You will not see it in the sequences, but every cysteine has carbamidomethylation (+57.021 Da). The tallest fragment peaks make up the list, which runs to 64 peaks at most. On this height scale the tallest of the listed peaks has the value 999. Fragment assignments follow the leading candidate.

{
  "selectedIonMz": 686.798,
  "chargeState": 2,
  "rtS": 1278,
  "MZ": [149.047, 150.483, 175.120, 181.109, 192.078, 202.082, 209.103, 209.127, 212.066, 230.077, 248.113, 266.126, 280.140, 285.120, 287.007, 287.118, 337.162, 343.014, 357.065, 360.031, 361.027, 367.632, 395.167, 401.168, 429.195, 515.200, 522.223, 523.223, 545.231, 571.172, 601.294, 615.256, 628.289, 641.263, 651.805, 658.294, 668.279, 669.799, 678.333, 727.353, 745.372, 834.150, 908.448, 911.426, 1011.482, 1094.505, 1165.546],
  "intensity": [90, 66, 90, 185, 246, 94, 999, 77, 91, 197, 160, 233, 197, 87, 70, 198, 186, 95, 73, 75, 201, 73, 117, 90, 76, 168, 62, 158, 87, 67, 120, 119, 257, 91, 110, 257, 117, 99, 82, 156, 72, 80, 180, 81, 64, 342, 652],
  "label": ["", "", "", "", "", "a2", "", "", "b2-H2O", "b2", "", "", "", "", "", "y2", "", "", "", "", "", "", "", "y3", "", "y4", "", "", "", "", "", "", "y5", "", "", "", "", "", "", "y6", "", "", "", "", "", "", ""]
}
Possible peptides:
#1 DNTNSNVINNHM (99%)
Modifications: none; Explained intensity: 17%; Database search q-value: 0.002; Observed mass: 1371.581 Da; Termini: one end was not made by the enzyme; Order taken from the database: D1-N2, T3-N6, H11-M12

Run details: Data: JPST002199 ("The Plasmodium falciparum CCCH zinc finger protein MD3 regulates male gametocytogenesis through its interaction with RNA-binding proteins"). Experimental condition: organism: Plasmodium falciparum. Digested with trypsin. Precursors were fragmented using HCD.